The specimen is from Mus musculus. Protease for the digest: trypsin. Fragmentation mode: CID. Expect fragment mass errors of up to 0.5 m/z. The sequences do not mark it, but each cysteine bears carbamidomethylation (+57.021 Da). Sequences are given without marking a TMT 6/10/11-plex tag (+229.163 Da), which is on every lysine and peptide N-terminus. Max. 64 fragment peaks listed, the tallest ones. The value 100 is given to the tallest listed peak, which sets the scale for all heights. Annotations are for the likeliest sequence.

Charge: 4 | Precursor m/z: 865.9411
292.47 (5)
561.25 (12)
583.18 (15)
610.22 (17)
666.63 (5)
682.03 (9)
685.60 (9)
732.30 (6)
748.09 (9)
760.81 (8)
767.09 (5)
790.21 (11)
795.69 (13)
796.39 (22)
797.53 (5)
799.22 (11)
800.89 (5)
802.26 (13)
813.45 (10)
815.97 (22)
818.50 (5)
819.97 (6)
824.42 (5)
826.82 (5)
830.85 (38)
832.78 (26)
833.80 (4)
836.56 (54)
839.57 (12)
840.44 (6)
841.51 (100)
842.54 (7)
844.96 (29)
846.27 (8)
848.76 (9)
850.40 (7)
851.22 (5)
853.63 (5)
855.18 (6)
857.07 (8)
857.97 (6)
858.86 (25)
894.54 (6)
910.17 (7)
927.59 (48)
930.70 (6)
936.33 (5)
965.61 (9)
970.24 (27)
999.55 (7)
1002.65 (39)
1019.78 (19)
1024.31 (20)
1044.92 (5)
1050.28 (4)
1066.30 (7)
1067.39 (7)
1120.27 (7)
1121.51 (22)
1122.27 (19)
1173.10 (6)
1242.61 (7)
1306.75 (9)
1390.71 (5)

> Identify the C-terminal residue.
R (arginine).

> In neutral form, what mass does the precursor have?
The neutral mass is 3459.735 Da, from (m/z − 1.00728) × 4.

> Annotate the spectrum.
* 841.51 = prec-H3PO4⁴⁺
* 927.59 = y29³⁺ or b27³⁺
* 1121.51 = b11-H3PO4 or y22²⁺
* 796.39 = b15²⁺
* 815.97 = b16-H2O²⁺
* 610.22 = b11²⁺ or b12-H3PO4²⁺
* 561.25 = b11-H3PO4²⁺
* 799.22 = b23³⁺
* 685.60 = b21-H3PO4³⁺ or b20³⁺
* 1306.75 = y27²⁺
* 1242.61 = y25²⁺
* 999.55 = b19²⁺
* 292.47 = b4-H3PO4²⁺
* 800.89 = y15²⁺

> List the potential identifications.
RAGS(+79.97)PAGAGGQPGFAGVLHGPQDGVIDLTVGHR
Estimated confidence: secure, 98%

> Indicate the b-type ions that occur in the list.
b15, b19 and b23.